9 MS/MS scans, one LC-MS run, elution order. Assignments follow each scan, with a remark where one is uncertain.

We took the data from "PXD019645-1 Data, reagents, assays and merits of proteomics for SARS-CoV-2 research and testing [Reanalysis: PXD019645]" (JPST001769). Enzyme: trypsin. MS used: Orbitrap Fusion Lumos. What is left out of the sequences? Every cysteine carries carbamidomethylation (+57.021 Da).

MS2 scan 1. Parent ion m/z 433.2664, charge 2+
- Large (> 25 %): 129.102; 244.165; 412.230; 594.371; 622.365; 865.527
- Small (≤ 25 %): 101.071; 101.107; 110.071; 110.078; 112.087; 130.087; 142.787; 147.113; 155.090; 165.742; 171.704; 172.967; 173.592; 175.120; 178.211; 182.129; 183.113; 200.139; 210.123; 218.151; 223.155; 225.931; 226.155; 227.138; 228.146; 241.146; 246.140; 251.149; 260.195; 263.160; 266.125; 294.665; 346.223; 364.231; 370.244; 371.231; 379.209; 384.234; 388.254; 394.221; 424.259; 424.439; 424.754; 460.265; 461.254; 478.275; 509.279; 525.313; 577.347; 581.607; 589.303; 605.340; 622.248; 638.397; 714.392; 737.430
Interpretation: RAPSPLPK, probability 0.80 / something unlisted, probability 0.20
Assigned peaks:
594.37 a6
622.37 b6
244.17 y2
865.53 prec
412.23 b4
129.10 y1-H2O
147.11 y1
226.16 y2-H2O
394.22 b4-H2O
424.75 prec-NH3²⁺
424.26 prec-H2O²⁺
130.09 y1-NH3
509.28 b5
101.11 imm(K)
228.15 b2
384.23 a4
605.34 b6-NH3
227.14 y2-NH3
246.14 b5-H2O²⁺
112.09 imm(R-NH3)

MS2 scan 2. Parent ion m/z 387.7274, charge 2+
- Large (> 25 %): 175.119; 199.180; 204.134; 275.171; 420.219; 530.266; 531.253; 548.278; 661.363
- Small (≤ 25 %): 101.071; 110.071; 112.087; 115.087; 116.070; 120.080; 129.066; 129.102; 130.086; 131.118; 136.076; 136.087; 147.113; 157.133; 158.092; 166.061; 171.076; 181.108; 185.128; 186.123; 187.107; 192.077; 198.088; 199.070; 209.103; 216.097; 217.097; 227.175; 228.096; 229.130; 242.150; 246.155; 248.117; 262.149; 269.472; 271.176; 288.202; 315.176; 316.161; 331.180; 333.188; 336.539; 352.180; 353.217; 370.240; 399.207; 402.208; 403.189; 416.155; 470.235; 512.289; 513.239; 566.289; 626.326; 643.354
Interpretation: unidentified

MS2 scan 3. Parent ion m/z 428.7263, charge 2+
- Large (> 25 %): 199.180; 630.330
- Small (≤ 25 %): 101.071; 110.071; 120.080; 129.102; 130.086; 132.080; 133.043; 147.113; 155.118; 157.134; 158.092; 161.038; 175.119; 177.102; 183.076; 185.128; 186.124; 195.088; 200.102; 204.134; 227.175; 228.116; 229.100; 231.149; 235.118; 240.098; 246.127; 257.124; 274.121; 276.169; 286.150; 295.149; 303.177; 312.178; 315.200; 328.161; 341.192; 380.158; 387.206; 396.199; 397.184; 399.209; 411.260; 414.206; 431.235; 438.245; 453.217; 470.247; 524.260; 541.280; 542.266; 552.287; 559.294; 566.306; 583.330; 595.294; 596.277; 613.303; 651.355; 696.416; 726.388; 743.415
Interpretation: WSLASHR, probability 0.80 / something unlisted, probability 0.20
Assigned peaks:
246.13 a2
583.33 y5
175.12 y1
470.25 y4
274.12 b2
110.07 imm(H)
399.21 y3
158.09 y1-NH3
387.21 b3
566.31 y5-NH3
295.15 y2-NH3
453.22 y4-NH3
312.18 y2

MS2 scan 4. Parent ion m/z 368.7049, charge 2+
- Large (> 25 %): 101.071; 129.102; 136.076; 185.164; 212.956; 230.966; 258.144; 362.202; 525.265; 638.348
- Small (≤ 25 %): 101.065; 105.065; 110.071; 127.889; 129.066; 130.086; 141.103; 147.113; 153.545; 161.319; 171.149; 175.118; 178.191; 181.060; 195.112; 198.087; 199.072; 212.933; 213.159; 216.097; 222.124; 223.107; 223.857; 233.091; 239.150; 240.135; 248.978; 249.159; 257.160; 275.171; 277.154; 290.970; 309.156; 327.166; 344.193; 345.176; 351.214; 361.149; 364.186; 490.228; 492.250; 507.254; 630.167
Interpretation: unassigned

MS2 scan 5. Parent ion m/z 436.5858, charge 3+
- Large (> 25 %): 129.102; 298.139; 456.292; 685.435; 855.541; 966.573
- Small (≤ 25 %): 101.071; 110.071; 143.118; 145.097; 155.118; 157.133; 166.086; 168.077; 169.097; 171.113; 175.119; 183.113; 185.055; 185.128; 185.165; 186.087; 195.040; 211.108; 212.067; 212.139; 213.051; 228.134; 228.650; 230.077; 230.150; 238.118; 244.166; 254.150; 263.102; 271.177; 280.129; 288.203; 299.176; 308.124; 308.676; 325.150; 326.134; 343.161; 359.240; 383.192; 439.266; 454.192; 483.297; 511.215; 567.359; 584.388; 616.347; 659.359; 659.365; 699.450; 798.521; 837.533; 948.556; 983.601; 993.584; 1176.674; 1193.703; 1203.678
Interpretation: APGESPKGKAPLR, probability 0.30 / something unlisted, probability 0.70
Assigned peaks:
456.29 y4
584.39 y5
175.12 y1
228.65 y4²⁺
439.27 y4-NH3
169.10 b2
288.20 y2
271.18 y2-NH3
567.36 y5-NH3

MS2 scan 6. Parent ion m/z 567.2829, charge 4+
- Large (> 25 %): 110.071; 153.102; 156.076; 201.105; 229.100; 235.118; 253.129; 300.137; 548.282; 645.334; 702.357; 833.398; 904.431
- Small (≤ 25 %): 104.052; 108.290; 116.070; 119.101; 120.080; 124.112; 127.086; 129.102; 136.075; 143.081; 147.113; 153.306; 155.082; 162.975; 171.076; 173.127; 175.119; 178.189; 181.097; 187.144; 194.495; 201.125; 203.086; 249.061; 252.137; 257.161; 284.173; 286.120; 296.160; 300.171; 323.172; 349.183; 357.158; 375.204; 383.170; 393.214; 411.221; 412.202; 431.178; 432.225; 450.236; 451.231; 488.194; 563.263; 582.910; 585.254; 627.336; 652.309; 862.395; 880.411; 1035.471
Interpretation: unassigned

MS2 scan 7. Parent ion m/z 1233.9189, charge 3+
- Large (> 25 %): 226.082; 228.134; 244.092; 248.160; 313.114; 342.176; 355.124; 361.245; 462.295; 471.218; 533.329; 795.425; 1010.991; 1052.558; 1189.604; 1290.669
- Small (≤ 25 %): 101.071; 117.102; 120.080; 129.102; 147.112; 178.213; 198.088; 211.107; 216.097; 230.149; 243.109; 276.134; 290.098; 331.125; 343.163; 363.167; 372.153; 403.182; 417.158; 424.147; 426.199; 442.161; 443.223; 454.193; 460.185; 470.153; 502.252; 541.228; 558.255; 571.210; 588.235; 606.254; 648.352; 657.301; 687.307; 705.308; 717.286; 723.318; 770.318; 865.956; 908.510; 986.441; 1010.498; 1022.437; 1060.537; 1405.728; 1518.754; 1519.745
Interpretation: no confident match

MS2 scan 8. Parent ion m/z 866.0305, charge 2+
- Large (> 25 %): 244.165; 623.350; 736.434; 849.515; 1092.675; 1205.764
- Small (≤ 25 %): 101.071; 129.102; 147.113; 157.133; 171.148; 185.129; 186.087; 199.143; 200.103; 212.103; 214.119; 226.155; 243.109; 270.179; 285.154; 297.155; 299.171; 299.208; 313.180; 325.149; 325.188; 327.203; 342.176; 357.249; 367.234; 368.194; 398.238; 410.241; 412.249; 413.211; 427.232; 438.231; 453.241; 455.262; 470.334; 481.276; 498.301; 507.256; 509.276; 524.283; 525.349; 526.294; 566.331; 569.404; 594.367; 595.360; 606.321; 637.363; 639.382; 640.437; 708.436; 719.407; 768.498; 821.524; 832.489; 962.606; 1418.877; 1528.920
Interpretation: not identified

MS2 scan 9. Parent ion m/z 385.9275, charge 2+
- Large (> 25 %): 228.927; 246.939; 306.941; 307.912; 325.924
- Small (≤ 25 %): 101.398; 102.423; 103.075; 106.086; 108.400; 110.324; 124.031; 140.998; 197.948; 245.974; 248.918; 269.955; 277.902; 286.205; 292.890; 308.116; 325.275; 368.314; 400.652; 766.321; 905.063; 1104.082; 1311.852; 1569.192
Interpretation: unassigned